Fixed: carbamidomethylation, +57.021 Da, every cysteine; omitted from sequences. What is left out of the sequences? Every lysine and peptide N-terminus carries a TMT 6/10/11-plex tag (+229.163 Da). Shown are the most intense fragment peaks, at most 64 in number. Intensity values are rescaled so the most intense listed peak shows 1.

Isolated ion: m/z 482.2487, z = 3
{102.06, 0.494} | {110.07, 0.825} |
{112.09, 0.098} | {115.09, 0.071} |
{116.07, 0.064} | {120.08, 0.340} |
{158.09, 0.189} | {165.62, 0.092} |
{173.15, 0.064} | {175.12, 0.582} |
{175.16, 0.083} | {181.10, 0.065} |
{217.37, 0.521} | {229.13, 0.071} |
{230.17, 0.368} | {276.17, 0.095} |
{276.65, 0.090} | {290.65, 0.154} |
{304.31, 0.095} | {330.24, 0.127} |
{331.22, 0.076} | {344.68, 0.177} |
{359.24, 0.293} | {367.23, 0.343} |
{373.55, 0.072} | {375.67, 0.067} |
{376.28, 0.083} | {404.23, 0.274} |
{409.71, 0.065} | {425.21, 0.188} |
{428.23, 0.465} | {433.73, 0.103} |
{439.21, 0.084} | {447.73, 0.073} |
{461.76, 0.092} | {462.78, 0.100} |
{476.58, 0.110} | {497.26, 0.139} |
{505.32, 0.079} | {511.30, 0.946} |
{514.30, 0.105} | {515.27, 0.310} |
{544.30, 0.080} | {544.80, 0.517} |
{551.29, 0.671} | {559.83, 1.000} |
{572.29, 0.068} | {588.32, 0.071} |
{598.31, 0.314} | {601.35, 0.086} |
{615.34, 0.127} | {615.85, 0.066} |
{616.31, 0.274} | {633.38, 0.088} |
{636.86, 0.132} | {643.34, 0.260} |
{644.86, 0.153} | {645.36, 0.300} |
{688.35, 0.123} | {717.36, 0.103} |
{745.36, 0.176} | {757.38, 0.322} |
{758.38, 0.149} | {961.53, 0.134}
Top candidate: HFENHFQTR (confidence 0.99)
Calculated monoisotopic mass: 1443.7210 Da
Precursor mass error: +2.2 ppm
Matched intensity: 40%
Cleavages seen: 8 of 8
Taxon: Rattus norvegicus
Precursor neutral mass: 1443.724 Da
Fragment matches:
m/z 102.06: immonium E
m/z 110.07: immonium H
m/z 112.09: immonium R-NH3
m/z 120.08: immonium F
m/z 158.09: y(1)-NH3
m/z 175.12: y(1)
m/z 230.17: cleaved tag
m/z 276.17: y(2)
m/z 344.68: y(5)++
m/z 367.23: b(1)
m/z 404.23: y(3)
m/z 439.21: b(5)-NH3++
m/z 476.58: precursor-NH3+++
m/z 514.30: b(2)
m/z 551.29: y(4)
m/z 615.34: a(3)
m/z 643.34: b(3)
m/z 688.35: y(5)
m/z 757.38: b(4)

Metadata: The material is from Rattus norvegicus. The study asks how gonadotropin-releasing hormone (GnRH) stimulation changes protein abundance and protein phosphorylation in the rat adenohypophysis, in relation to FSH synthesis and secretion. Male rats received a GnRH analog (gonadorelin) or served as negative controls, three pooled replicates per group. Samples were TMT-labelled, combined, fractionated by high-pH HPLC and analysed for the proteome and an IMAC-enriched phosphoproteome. The sample: material: adenohypophysis; multiplexed conditions: negative control and GnRH (gonadorelin) treated. The protease used was trypsin. Mass spectrometer: Q Exactive HF. Fragmentation method: HCD.